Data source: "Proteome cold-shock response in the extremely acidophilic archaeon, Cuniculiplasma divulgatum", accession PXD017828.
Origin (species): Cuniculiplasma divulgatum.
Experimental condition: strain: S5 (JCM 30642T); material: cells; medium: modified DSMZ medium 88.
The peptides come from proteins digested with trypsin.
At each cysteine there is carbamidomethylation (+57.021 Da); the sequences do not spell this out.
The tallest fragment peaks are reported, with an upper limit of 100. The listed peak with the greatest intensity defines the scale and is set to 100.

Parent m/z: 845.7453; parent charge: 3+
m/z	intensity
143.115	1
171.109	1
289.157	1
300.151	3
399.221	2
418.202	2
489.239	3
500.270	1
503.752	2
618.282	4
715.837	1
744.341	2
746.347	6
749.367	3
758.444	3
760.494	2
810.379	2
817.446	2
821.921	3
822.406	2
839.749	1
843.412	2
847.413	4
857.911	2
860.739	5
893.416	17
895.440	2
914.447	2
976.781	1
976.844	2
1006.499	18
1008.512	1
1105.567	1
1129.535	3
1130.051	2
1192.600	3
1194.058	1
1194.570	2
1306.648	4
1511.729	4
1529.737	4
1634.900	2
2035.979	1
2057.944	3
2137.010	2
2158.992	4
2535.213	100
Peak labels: y2 = 289.16, y3 = 418.20, y4 = 489.24, y5 = 618.28, y6 = 746.35, y7 = 893.42, y8 = 1006.50, y8^2+ = 503.75, y9 = 1105.57, y10 = 1192.60, y11 = 1306.65, y18 = 2035.98, y19 = 2137.01, b2 = 171.11, b3 = 300.15, b4 = 399.22, b5 = 500.27, b7 = 744.34, b8 = 843.41, b9 = 914.45, b15 = 1529.74, b15-18 = 1511.73, a2 = 143.12, parent-18^3+ = 839.75, parent = 2535.21
Best candidate: GLEVTDEVADSINSVIFQEAENR
Confidence: confident, 99%
Next best: none found
Mods: none
Calculated monoisotopic mass: 2534.2136 Da
Precursor mass error: +0.2 ppm
Share of listed intensity explained: 78%
Cleavages seen: 17 of 22
Source protein: Ornithine carbamoyltransferase (CPM_1356, A0A1N5VER8)